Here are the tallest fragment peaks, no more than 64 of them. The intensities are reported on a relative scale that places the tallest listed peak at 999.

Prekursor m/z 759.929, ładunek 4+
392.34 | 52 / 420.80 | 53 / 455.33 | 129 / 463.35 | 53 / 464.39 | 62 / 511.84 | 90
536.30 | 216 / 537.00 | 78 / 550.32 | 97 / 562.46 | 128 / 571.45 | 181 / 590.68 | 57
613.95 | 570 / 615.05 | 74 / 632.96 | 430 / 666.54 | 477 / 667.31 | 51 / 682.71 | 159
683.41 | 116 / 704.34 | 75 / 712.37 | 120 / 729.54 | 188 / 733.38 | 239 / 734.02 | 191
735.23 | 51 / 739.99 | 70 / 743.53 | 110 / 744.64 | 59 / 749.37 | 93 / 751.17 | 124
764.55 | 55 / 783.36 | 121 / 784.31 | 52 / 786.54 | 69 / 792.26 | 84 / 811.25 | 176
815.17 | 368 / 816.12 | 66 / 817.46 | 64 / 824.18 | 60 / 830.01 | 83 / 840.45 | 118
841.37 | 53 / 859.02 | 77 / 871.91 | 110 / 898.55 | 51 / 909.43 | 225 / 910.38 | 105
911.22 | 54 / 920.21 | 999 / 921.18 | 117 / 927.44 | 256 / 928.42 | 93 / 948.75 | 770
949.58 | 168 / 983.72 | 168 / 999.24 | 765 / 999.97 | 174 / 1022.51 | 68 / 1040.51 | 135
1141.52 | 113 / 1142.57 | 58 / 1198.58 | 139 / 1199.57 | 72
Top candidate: (tmt)-FSTFAGSITGPLYTHRPPITISSK(tmt) [0.99]
PTMs: a TMT 6/10/11-plex tag on the N-terminus and a TMT 6/10/11-plex tag on K24; Molecular formula: C135[13C]8H224N32[15N]2O38; Share of listed intensity explained: 69%; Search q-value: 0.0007; From protein: Neurofilament medium polypeptide (NEFM, P07197); Location: 412-435; Taxon: Homo sapiens
Annotation: 463.35 -> y2 | 536.30 -> y8^2+ | 550.32 -> y3 | 613.95 -> y14^3+ | 632.96 -> y15^3+ | 666.54 -> y16^3+ | 712.37 -> b4 | 733.38 -> y18^3+ or y11^2+ | 764.55 -> y5 | 783.36 -> b5 | 784.31 -> b5 isotope | 792.26 -> b20^3+ | 815.17 -> y12^2+ | 830.01 -> b21^3+ | 840.45 -> b6 | 841.37 -> b6 isotope | 871.91 -> y13^2+ | 909.43 -> b7-H2O | 910.38 -> b7-H2O isotope | 920.21 -> y14^2+ | 927.44 -> b7 | 928.42 -> b7 isotope | 948.75 -> y15^2+ | 983.72 -> b16^2+ | 999.24 -> y16^2+ | 1022.51 -> b8-H2O | 1040.51 -> b8 | 1141.52 -> b9 | 1142.57 -> b9 isotope | 1198.58 -> b10 | 1199.57 -> b10 isotope

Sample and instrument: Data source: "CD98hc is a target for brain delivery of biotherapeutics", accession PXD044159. Derived from Homo sapiens. Cleavage enzyme: trypsin. Spectra were recorded on Orbitrap Fusion using CID fragmentation. Fragment masses are of low resolution, good to about 0.5 m/z.